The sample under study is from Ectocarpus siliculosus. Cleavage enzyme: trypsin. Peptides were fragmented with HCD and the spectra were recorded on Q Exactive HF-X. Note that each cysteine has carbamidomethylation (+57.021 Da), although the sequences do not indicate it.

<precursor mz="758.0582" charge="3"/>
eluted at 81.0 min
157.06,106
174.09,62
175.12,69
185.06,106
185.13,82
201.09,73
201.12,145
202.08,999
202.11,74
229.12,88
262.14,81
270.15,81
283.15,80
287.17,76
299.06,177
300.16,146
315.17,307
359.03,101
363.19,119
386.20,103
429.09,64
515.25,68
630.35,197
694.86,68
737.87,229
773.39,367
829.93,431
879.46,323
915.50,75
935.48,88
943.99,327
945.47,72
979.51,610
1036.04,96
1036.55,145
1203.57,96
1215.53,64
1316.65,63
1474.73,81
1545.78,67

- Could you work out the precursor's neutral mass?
  Taking the proton mass 1.00728 off the m/z and then multiplying by 3 gives 2271.153 Da.

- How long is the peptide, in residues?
  Its length is 21 residues.

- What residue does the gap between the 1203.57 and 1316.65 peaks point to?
  That is a gap of 113.08, so it matches leucine or isoleucine (L/I) (residue mass 113.08).

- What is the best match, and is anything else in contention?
  SNIAEVLASALCERQPGLTDK (confidence 0.99)

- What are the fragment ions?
  174.09 a2; 185.06 b2-17; 185.13 IA internal; 201.09 AE internal; 201.12 EV-28 internal; 202.08 b2; 229.12 EV internal; 262.14 y2; 287.17 a3; 300.16 AEV internal; 315.17 b3; 363.19 y3; 386.20 b4; 515.25 b5; 630.35 y6; 737.87 y13^2; 773.39 y14^2; 829.93 y15^2; 879.46 y16^2; 935.48 y17-17^2; 943.99 y17^2; 979.51 y18^2; 1036.04 y19^2; 1036.55 y19^2 iso1; 1203.57 y10; 1316.65 y11; 1474.73 y13; 1545.78 y14

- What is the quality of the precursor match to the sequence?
  The calculated m/z equals 758.0582; accordingly, the error equals -0.1 ppm.

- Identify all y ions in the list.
  y2, y3, y6, y10, y11, y13, y14, y15, y16, y17, y18 and y19.

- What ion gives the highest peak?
  The peak at m/z 202.08 belongs to b2, i.e. the first 2 residues (SN), charge 1+.

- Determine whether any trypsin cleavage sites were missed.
  Missed cleavages: 1; C-terminal to R14.